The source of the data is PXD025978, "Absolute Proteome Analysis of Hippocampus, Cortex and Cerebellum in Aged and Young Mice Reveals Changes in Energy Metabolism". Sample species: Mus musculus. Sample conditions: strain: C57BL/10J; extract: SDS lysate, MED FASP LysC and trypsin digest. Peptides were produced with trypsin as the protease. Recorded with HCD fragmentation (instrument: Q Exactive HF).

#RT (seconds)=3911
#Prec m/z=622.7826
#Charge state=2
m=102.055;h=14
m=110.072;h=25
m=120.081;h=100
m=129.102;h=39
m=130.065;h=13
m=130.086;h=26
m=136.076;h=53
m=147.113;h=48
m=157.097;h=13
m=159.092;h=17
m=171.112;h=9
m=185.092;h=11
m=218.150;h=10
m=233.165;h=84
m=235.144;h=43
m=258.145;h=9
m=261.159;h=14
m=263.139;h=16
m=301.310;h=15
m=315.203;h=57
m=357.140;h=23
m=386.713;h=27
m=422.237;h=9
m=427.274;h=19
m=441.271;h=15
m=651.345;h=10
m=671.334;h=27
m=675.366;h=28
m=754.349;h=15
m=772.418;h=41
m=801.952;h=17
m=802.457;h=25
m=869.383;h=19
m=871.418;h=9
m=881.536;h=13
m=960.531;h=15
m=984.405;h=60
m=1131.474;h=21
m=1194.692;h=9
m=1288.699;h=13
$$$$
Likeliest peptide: LFDDCTQQFK
ID confidence: confident
Alternatives: none close
Explained intensity: 43%
Backbone bonds with an ion: 7 of 9
Protein: Serine/threonine-protein phosphatase 2A 56 kDa regulatory subunit gamma isoform (Ppp2r5c, Q60996)
Protein positions: 404-413
Species: Mus musculus
Neutral mass: 1243.551 Da
Order not shown by the fragments: T6-Q7, Q8-F9
Matched peaks:
m/z 120.081: imm. F
m/z 129.102: y1-18
m/z 130.086: y1-17
m/z 147.113: y1
m/z 233.165: a2
m/z 261.159: b2
m/z 422.237: y3
m/z 651.345: y5
m/z 754.349: y6
m/z 869.383: y7
m/z 984.405: y8
m/z 1131.474: y9